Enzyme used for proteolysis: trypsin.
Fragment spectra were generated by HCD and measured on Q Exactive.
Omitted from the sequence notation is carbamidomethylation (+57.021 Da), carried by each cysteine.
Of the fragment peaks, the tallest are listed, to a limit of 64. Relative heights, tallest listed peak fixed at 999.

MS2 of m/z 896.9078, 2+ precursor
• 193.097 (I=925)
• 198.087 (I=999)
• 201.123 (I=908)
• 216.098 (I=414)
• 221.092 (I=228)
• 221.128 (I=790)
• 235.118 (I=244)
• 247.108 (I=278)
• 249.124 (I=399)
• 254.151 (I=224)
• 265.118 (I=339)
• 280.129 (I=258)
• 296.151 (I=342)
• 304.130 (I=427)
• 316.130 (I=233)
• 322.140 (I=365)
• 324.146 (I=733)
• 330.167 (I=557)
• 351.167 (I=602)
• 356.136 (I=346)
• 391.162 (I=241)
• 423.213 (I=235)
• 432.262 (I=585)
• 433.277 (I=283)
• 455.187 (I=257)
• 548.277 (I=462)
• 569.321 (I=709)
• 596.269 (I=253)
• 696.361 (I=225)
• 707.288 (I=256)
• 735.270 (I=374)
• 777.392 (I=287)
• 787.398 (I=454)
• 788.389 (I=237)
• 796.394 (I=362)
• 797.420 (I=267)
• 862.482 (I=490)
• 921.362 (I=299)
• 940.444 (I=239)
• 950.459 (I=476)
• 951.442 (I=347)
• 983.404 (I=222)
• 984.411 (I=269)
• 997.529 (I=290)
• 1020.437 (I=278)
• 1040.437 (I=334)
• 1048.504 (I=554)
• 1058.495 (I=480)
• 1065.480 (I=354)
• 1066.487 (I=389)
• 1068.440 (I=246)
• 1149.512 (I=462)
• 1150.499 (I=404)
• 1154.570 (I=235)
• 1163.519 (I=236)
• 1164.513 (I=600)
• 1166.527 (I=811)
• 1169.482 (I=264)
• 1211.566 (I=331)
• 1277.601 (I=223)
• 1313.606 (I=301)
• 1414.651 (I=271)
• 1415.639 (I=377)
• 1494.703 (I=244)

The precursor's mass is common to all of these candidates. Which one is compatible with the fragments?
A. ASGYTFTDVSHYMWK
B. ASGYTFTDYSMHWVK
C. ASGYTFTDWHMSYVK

ASGYTFTDYSMHWVK (B). Counting the matched b and y ions gives 6 for A, 9 for B and 6 for C.

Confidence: secure, 99%
Matched peaks:
432.26 → y3 +WVK
569.32 → y4 +H
787.40 → y6 +SM
950.46 → y7 +Y
1065.48 → y8 +D
1166.53 → y9 +T
1313.61 → y10 +F
1414.65 → y11 +T
216.10 → b3 +ASG
1149.51 → y9-NH3
198.09 → b3-H2O
304.13 → int(GYT-H2O)
322.14 → int(GYT)
423.21 → int(HWV)
455.19 → int(MHW)
1066.49 → y8 iso1